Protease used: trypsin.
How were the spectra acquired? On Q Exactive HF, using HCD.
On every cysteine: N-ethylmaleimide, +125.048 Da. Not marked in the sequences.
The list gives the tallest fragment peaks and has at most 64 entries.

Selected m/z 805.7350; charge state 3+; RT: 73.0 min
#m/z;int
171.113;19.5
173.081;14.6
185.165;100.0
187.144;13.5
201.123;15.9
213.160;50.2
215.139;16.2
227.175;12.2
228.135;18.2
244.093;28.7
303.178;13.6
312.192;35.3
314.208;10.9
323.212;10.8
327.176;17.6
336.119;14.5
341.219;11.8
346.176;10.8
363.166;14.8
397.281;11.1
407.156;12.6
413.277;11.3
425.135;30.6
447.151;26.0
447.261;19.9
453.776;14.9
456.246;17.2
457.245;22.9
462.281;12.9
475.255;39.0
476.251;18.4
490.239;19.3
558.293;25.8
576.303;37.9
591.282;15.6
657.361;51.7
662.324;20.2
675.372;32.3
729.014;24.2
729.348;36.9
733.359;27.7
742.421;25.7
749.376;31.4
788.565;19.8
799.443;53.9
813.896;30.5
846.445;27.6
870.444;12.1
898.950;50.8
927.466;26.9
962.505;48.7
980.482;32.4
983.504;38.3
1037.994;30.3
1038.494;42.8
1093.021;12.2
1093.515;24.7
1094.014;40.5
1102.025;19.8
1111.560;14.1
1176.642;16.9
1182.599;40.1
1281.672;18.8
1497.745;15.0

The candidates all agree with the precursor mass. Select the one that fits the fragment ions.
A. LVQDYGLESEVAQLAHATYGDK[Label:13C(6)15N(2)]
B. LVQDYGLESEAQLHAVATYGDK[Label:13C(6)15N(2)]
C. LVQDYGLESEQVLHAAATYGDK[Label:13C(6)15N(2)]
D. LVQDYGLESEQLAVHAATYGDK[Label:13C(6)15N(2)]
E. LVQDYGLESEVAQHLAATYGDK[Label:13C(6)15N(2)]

E

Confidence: 0.99
Ion assignments: y3 327.176; y4 490.239; y5 591.282; y6 662.324; y7 733.359; y8 846.445; y9 983.504; y10 1111.560; y11 1182.599; y12 1281.672; y14 1497.745; y14++ 749.376; y15++ 813.896; y16++ 870.444; y17++ 898.950; y18++ 980.482; y19++ 1037.994; y20++ 1102.025; b2 213.160; b3 341.219; b4 456.246; y20-H2O++ 1093.021; y20-NH3++ 1093.515; b3-H2O 323.212; a2 185.165; internal-GL 171.113; internal-VQ 228.135; internal-QD 244.093; internal-DYG 336.119; internal-QDY 407.156; y19++ isotope 1038.494; y20-NH3++ isotope 1094.014